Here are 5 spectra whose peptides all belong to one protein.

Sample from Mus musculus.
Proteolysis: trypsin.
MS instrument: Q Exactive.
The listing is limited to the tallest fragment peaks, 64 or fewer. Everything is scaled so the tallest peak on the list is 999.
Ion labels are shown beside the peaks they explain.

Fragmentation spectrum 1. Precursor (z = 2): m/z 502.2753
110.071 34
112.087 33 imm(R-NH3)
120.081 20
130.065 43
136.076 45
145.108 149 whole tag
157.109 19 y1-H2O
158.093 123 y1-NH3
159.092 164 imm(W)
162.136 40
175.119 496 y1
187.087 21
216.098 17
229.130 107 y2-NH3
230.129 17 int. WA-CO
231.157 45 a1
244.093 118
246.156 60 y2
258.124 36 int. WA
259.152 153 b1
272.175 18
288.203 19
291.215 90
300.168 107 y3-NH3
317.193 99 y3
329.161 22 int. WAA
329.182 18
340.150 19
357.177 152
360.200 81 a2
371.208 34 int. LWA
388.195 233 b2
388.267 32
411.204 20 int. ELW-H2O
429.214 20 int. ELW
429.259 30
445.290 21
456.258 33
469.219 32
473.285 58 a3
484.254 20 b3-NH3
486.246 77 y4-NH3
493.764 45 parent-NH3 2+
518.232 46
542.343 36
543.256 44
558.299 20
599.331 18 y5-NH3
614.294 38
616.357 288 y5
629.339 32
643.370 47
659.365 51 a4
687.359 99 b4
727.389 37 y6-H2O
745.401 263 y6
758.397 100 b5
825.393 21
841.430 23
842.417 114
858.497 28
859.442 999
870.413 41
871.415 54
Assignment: (+144.10)-NELWAAR
Match probability: 0.98

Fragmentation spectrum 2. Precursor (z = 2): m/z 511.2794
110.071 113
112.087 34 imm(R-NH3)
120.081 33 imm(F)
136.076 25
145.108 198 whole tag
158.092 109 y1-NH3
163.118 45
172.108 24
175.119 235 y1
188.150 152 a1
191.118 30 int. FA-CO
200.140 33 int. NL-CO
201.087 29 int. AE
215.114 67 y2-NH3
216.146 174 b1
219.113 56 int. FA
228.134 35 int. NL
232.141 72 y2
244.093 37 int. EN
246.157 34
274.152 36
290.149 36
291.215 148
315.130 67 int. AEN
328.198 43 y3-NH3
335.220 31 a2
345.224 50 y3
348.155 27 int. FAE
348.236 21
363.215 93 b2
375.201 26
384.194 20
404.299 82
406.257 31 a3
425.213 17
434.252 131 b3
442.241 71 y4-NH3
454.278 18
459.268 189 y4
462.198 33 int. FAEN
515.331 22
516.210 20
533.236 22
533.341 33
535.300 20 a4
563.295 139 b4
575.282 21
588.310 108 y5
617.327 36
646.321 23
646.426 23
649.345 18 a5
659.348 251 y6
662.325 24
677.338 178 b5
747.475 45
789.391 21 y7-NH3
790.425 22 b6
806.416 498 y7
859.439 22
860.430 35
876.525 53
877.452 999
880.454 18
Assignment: (+144.10)-AFAENLGR
Match probability: 0.99

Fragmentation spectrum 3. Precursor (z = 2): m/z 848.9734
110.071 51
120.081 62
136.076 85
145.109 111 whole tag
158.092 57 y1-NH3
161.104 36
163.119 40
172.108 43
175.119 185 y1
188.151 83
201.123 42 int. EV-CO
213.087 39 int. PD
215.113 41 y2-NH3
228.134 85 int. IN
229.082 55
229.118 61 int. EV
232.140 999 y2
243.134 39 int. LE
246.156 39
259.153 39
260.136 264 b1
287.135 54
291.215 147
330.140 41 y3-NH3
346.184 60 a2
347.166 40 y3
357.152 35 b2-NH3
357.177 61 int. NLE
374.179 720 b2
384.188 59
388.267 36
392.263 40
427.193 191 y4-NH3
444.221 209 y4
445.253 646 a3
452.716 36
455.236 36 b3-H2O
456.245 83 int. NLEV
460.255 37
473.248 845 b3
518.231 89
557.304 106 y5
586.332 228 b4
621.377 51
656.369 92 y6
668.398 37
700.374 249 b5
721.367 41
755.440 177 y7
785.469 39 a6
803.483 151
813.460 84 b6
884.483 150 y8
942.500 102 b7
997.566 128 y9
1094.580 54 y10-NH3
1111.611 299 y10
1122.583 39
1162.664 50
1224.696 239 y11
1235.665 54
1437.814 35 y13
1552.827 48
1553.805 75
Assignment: (+144.10)-DNVINLEVVLPDGR
Match probability: 0.99

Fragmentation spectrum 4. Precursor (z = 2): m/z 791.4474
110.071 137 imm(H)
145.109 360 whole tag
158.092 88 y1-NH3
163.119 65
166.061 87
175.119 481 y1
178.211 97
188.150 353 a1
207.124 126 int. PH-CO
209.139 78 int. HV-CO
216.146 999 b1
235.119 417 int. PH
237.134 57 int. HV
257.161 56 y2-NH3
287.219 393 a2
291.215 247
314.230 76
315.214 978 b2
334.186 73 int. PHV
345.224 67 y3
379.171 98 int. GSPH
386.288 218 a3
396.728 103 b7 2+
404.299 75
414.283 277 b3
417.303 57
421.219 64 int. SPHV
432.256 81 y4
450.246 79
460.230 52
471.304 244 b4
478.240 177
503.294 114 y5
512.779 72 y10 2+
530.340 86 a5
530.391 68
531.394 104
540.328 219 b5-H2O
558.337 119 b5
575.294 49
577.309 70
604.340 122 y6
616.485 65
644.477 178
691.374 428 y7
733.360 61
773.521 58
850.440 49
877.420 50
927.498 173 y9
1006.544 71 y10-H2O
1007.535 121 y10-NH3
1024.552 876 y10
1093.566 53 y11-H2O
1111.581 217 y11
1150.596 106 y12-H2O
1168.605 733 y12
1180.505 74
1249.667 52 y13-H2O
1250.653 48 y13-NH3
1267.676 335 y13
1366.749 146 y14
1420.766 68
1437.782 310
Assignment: (+144.10)-AVVGSPHVSTASAVR
Match probability: 0.99

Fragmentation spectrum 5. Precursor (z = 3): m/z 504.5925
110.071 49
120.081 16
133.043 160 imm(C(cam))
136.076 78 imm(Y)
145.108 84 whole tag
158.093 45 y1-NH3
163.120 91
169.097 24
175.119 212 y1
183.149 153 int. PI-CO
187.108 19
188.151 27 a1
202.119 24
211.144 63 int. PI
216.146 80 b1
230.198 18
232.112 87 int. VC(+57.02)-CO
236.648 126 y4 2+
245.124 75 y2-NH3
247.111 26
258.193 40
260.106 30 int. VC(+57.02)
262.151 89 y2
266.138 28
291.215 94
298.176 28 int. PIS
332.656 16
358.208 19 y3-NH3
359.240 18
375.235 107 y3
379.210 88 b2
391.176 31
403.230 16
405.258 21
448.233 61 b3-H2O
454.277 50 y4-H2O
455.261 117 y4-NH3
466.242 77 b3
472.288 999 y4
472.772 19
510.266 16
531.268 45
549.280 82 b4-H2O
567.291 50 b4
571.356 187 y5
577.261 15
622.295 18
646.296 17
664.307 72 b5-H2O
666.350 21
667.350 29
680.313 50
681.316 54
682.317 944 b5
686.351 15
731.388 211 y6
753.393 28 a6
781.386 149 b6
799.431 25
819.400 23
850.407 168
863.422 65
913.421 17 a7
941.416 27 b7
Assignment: (+144.10)-AYSTDVC(+57.02)VPISR
Match probability: 0.99

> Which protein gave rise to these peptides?
Probable D-lactate dehydrogenase, mitochondrial (Ldhd, Q7TNG8).

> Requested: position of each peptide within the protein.
AVVGSPHVSTASAVR (37-51), DNVINLEVVLPDGR (185-198), NELWAAR (341-347), AYSTDVCVPISR (363-374), AFAENLGR (423-430).

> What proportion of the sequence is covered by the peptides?
56 of 484 residues (12%).